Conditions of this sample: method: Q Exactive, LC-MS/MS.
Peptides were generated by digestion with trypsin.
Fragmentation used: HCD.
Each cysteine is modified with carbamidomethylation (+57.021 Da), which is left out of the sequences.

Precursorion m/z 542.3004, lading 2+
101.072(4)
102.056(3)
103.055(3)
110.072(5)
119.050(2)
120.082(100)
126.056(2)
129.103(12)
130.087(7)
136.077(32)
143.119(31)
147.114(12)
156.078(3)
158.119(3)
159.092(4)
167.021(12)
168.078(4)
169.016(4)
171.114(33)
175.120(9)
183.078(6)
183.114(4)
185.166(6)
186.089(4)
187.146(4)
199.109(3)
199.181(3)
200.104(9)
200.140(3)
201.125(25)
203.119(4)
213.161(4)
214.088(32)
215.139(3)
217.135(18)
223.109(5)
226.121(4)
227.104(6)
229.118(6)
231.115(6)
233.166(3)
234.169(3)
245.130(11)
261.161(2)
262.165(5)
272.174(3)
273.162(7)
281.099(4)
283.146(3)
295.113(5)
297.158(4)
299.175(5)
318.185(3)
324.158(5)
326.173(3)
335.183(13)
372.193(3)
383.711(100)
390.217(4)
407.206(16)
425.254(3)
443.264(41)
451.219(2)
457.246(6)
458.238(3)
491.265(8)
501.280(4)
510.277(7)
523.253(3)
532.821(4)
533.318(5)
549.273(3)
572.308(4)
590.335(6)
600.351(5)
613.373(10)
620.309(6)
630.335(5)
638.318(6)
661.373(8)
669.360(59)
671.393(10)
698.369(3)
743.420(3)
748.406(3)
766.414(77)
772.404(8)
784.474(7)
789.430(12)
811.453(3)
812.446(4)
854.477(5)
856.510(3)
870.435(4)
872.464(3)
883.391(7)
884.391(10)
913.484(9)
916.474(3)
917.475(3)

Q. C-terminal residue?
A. K = lysine.

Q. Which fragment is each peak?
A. 147.114 [y1], 443.264 [y5], 572.308 [y6], 669.360 [y7], 335.183 [y7^2], 766.414 [y8], 383.711 [y8^2], 913.484 [y9], 457.246 [y9^2], 171.114 [b2], 318.185 [b3], 129.103 [y1-H2O], 130.087 [y1-NH3], 200.140 [y2-H2O], 201.125 [y2-NH3], 748.406 [y8-H2O], 143.119 [a2], 199.109 [int. PE-CO], 200.104 [int. GAA], 217.135 [int. FP-CO], 226.121 [int. PGA], 227.104 [int. PE], 245.130 [int. FP], 297.158 [int. PGAA], 324.158 [int. PPE], 523.253 [int. PEPGAA], 549.273 [int. PPEPGA], 102.056 [immonium E], 120.082 [immonium F]

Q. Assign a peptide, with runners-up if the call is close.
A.
- AVFPPEPGAAK (very high)

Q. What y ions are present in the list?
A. y1, y5, y6, y7, y8 and y9.